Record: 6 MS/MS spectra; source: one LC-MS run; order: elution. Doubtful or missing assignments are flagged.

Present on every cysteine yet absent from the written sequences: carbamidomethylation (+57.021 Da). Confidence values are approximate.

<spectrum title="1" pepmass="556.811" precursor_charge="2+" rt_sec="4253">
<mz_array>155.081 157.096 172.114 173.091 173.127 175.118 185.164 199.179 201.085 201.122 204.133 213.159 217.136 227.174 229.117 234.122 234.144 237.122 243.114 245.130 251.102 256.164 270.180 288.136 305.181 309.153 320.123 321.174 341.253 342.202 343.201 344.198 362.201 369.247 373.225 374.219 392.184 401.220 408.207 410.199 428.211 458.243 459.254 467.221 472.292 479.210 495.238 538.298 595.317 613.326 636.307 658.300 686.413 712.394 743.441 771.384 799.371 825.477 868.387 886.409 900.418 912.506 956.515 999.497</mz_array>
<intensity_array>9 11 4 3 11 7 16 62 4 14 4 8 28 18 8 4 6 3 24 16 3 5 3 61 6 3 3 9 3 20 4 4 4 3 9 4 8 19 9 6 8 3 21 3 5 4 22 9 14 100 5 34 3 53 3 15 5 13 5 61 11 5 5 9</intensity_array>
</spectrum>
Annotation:
y2	204.13
y3	305.18
y4	362.20
y5	459.25
y7	613.33
y8	712.39
y9	825.48
y10	956.52
b2	157.10
b3	288.14
b4	401.22
y6-H2O	538.30
y7-H2O	595.32
a4	373.23
int(LVG)	270.18
int(GPPG)	309.15
int(VML)	344.20
int(PPGTG)	410.20
Ranked matches:
* GVMLVGPPGTGK | 99%

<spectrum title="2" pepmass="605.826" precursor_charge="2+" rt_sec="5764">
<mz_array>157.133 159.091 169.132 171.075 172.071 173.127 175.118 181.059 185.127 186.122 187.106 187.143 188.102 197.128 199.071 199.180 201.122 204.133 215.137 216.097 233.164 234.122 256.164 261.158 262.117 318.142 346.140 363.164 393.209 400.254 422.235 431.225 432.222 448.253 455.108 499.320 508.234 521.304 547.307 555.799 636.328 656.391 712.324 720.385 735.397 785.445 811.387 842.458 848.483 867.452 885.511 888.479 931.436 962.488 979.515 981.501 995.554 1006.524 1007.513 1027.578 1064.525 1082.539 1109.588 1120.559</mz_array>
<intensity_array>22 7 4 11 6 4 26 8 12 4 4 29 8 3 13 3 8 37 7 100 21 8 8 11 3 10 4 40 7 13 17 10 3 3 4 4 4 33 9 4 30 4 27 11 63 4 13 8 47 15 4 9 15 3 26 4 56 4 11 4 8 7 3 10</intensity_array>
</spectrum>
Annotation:
y2	204.13
y4	400.25
y5	499.32
y6	636.33
y7	735.40
y8	848.48
y9	995.55
y10	1109.59
b2	216.10
b3	363.16
b6	712.32
b7	811.39
b9	1007.51
b10	1064.53
y2-H2O	186.12
y2-NH3	187.11
b2-NH3	199.07
b3-NH3	346.14
a2	188.10
a9	979.52
int(VP-CO)	169.13
int(VP)	197.13
int(FI-CO)	233.16
int(NF-CO)	234.12
int(FI)	261.16
int(NF)	262.12
Ranked matches:
* TNFIVDVPVGK + a sodium ion in place of a proton (+21.982 Da) (site open) | 90%

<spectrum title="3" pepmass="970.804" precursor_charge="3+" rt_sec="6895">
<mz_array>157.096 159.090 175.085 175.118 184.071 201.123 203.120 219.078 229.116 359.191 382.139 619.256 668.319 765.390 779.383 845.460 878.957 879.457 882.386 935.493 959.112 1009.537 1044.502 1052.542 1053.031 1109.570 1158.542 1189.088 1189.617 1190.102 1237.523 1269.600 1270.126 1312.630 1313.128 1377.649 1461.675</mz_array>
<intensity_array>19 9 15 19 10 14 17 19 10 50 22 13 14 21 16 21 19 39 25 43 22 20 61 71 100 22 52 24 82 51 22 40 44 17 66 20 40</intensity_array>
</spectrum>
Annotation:
y1	175.12
y7	845.46
y13²⁺	765.39
y15²⁺	879.46
y17²⁺	1009.54
y18²⁺	1053.03
y19²⁺	1109.57
y20²⁺	1189.62
y21²⁺	1269.60
y22²⁺	1313.13
y23²⁺	1377.65
b2	157.10
y10-NH3	1158.54
int(LS)	201.12
int(VE)	229.12
Ranked matches:
* GVESCCLSFIVQ[Deamidated]RPTSNEPGFQLQR | 35%
* GVESCCLSFIVQRPTSNEPGFQLQR picked at isotope +1 | 15%
* GVESCCLSFIVQRPTSN[Deamidated]EPGFQLQR | 10%

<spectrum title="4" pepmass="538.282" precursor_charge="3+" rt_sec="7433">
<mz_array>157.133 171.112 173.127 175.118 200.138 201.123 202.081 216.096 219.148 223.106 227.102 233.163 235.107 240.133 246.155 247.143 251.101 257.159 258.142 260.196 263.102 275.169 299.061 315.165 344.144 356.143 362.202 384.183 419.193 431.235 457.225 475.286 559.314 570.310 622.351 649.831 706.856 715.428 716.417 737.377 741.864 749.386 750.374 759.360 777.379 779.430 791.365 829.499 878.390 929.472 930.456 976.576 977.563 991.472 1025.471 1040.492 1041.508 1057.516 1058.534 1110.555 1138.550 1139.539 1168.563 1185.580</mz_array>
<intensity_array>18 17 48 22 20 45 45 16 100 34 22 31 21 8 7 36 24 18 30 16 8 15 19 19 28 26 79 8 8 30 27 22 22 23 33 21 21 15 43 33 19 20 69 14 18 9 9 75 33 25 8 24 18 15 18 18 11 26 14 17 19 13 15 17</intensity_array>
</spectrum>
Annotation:
y2	275.17
y3	362.20
y4	475.29
y5	622.35
y6	759.36
y8	929.47
y9	1057.52
y10	1185.58
y11²⁺	649.83
y12²⁺	706.86
y13²⁺	750.37
b2	201.12
b3	315.17
b9	991.47
b10	1138.55
y2-H2O	257.16
y2-NH3	258.14
y9-NH3	1040.49
y10-NH3	1168.56
y13-NH3²⁺	741.86
a2	173.13
a10	1110.56
Ranked matches:
* ISNLQQAVDFISQK with a sodium ion in place of a proton (+21.982 Da) (unlocalised) | 90%

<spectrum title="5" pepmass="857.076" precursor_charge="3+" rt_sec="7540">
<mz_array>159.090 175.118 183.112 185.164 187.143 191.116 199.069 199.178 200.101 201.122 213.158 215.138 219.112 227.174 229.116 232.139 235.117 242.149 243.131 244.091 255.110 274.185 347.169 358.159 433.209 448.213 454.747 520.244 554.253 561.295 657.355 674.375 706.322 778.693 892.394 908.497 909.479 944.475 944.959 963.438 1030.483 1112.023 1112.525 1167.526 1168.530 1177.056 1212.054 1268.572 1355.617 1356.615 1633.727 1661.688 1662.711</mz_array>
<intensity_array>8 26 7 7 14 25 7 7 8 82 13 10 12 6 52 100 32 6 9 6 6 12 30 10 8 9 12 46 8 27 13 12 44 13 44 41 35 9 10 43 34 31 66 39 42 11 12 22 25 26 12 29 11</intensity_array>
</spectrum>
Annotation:
y1	175.12
y2	232.14
y4	448.21
y5	561.30
y6	674.38
y8	908.50
y8²⁺	454.75
y18²⁺	944.48
y20²⁺	1030.48
b2	219.11
b3	347.17
b21²⁺	1112.02
y6-NH3	657.36
y22-NH3²⁺	1167.53
a2	191.12
int(AGL)	242.15
int(GDA)	244.09
b21²⁺ 13C	1112.53
Ranked matches:
* FAQYGDAGLLCGTDGLPHLITDGR plus a sodium ion in place of a proton (+21.982 Da), site not determined | 40%

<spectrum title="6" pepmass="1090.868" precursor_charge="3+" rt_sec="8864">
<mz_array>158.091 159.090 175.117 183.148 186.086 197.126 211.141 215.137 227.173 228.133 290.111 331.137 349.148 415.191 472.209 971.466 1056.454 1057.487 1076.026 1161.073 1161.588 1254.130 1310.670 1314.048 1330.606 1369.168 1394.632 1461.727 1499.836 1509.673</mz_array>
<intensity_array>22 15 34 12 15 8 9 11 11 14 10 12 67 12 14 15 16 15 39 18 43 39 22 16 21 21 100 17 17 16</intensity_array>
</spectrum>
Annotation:
y1	175.12
y8	1056.45
y12	1394.63
y13	1509.67
y19²⁺	1076.03
y21²⁺	1161.07
y22²⁺	1254.13
y23²⁺	1310.67
b2	186.09
b3	349.15
b3-H2O	331.14
a2	158.09
int(LP-CO)	183.15
int(LP)	211.14
int(IN)	228.13
W immonium	159.09
Ranked matches:
* NAYWDLWGLPLFGVKDPAAVMFEINSCR picked at isotope +1 | 90%

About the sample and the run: Proteins were subjected to digestion with trypsin. MS used: Q Exactive.